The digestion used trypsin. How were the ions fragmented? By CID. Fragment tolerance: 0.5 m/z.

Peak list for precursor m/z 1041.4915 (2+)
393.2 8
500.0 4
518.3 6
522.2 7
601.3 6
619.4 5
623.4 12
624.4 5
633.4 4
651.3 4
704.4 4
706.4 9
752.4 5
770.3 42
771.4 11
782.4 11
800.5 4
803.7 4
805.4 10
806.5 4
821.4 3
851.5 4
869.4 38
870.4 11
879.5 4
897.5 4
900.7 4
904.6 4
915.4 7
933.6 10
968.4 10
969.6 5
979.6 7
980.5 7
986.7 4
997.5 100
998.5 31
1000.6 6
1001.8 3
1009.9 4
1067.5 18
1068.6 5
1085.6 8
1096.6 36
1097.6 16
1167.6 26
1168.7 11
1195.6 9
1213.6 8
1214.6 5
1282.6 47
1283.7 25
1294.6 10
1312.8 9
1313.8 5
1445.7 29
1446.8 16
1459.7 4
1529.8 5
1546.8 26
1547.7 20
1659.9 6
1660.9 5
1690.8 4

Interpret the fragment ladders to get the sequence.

The precursor m/z of 1041.4915 at charge 2+ translates to a neutral mass of 2080.968 Da.

y ladder, starting at 19.018 for water plus a proton, read from the C-terminus:
y(n) 393.2: +374.2 = a gap that this step does not resolve
y(n) 522.2: +129.0 = E
y(n) 623.4: +101.2 = T
y(n) 770.3: +146.9 = tentatively F, or M(+15.99)
y(n) 869.4: +99.1 = V
y(n) 997.5: +128.1 = K/Q
y(n) 1096.6: +99.1 = V
y(n) 1167.6: +71.0 = A
y(n) 1282.6: +115.0 = D
y(n) 1445.7: +163.1 = Y
y(n) 1546.8: +101.1 = T
y(n) 1659.9: +113.1 = L/I
Last y ion to whole peptide (MH+): 422.1 = a gap that this step does not resolve

In the b series, reading runs from the N-terminus and begins at a proton (1.007):
b(n) 800.5: +799.5 = a gap that this step does not resolve
b(n) 915.4: +114.9 = D
b(n) 1085.6: +170.2 = a gap that could be A + V, or G + L/I
b(n) 1213.6: +128.0 = K/Q
b(n) 1312.8: +99.2 = V
b(n) 1459.7: +146.9 = tentatively F, or M(+15.99)

Combined: [422.1 Da]LTYDAV(K/Q)V[146.9 Da]TE[374.2 Da]. These steps give only the mass of each gap. L = Leu or Ile.

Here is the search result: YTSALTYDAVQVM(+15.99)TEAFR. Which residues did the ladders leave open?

YTSA weighs 422.180, for the gap of 422.1.
M(+15.99) weighs 147.035, for the gap of 146.9.
AFR weighs 374.207, for the gap of 374.2.
Whole peptide: calculated 2080.978 Da, measured 2080.968.

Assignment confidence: 99%
Marked peaks: 997.5 -> y8 | 1282.6 -> y11 | 770.3 -> y6 | 869.4 -> y7 | 1096.6 -> y9 | 998.5 -> y8+i | 1445.7 -> y12 | 1167.6 -> y10 | 1546.8 -> y13 | 1283.7 -> y11+i | 1547.7 -> y13+i | 1067.5 -> b10-18 | 1097.6 -> y9+i | 1446.8 -> y12+i | 623.4 -> y5 | 1168.7 -> y10+i | 870.4 -> y7+i | 771.4 -> y6+i | 782.4 -> b7-18 | 1294.6 -> b12-18 | 968.4 -> b9-18 | 1312.8 -> b12 | 1195.6 -> b11-18 | 1085.6 -> b10 | 1213.6 -> b11 | 393.2 -> y3 | 980.5 -> y8-17 | 522.2 -> y4 | 915.4 -> b8 | 979.6 -> y8-18 | 1659.9 -> y14 | 518.3 -> b5-18 | 1313.8 -> b12+i | 752.4 -> y6-18 | 619.4 -> b6-18 | 969.6 -> b9-18+i | 1214.6 -> b11+i | 1068.6 -> b10-18+i | 1660.9 -> y14+i | 1529.8 -> y13-17 | 624.4 -> y5+i | 851.5 -> y7-18 | 897.5 -> b8-18 | 1459.7 -> b13 | 800.5 -> b7 | 821.4 -> y14-18^2